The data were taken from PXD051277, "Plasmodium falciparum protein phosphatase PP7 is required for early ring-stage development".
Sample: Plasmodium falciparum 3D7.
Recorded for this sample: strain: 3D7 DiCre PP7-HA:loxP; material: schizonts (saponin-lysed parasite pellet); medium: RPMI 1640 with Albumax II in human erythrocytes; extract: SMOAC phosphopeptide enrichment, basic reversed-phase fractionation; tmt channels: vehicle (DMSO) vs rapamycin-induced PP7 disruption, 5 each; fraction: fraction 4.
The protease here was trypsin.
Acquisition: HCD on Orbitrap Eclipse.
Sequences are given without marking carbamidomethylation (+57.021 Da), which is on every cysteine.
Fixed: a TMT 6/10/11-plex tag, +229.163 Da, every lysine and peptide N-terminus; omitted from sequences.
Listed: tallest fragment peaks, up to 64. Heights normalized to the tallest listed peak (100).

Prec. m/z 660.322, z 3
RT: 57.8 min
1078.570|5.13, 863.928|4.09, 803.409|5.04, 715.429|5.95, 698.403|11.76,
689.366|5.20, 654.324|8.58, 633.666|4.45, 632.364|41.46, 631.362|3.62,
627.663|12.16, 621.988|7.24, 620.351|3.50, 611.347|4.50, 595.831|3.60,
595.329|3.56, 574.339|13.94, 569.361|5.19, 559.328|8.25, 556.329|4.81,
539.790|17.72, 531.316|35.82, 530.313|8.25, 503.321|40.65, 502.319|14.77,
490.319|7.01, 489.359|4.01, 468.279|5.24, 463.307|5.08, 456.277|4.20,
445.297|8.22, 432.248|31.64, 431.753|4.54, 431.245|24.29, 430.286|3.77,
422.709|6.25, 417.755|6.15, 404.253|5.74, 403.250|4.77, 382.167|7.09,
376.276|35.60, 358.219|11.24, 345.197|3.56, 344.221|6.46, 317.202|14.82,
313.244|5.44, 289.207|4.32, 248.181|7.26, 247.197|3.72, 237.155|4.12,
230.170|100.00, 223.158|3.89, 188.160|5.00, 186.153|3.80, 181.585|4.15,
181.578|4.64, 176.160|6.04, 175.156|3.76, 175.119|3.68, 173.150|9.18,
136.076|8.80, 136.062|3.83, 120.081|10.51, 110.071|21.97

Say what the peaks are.
m/z 120.081: immonium F
m/z 230.170: cleaved tag
m/z 237.155: b2++
m/z 358.219: b4++
m/z 376.276: y1
m/z 431.753: b5++
m/z 445.297: y2-H3PO4
m/z 456.277: b2-NH3
m/z 539.790: b7++
m/z 569.361: b3-NH3
m/z 574.339: y3-H3PO4
m/z 627.663: parent-H3PO4+++
m/z 654.324: b9++
m/z 689.366: y4-H3PO4
m/z 698.403: b4-NH3
m/z 715.429: b4
m/z 803.409: y5-H3PO4
m/z 1078.570: b7

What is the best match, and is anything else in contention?
1. RSIEFTDNDES(+79.97)K: 0.98

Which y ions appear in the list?
y1.

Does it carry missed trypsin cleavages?
1 skipped, after R1.

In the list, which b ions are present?
b2, b4, b5, b7 and b9.